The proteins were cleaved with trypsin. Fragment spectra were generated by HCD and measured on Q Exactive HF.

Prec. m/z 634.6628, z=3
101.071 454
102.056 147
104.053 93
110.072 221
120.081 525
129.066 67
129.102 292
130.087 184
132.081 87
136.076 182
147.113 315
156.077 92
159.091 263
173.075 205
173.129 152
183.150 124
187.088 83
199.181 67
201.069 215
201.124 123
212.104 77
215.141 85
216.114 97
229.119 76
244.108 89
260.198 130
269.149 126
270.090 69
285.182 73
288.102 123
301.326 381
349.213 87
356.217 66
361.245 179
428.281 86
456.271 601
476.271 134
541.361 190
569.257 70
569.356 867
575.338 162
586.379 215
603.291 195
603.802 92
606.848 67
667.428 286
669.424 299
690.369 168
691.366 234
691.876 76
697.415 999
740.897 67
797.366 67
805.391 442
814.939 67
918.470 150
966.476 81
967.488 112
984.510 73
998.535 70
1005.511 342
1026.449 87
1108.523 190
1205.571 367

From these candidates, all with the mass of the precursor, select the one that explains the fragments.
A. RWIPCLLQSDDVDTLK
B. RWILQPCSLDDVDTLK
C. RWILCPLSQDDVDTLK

RWILQPCSLDDVDTLK, option B.

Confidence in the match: 99%
Peak labels:
immonium Q	101.07
y1-H2O	129.10
y1-NH3	130.09
y1	147.11
immonium W	159.09
int(PC-CO)	173.08
int(SL-CO)	173.13
int(PC)	201.07
int(SL)	201.12
int(TL)	215.14
int(LD)	229.12
y2	260.20
int(PCS-H2O)	270.09
b4²⁺	285.18
int(PCS)	288.10
b5²⁺	349.21
y3	361.25
a3	428.28
b3	456.27
y4	476.27
a4	541.36
b4	569.36
y5	575.34
y11²⁺	603.29
a5	669.42
y6	690.37
b5	697.42
y7	805.39
y8	918.47
b8-NH3	967.49
b8	984.51
y9	1005.51
y10	1108.52
y11	1205.57